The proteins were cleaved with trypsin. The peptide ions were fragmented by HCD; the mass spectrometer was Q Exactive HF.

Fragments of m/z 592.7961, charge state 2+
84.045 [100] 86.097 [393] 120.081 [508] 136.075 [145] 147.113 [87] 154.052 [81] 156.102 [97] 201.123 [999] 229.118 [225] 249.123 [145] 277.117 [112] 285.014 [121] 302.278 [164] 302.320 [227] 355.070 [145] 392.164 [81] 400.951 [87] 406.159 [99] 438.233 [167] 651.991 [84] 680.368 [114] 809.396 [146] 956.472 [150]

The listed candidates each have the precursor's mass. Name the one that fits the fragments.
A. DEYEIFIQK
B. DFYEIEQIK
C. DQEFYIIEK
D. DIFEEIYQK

The answer is DIFEEIYQK, option D. The matched b and y ions number 1 for A, 1 for B, 1 for C and 5 for D.

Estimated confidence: secure, 99%
Peak assignments: imm(E-H2O) = 84.045 | imm(L/I) = 86.097 | imm(F) = 120.081 | imm(Y) = 136.075 | y1 = 147.113 | a2 = 201.123 | b2 = 229.118 | internal FE-CO = 249.123 | internal FE = 277.117 | internal FEE = 406.159 | y3 = 438.233 | y6 = 809.396 | y7 = 956.472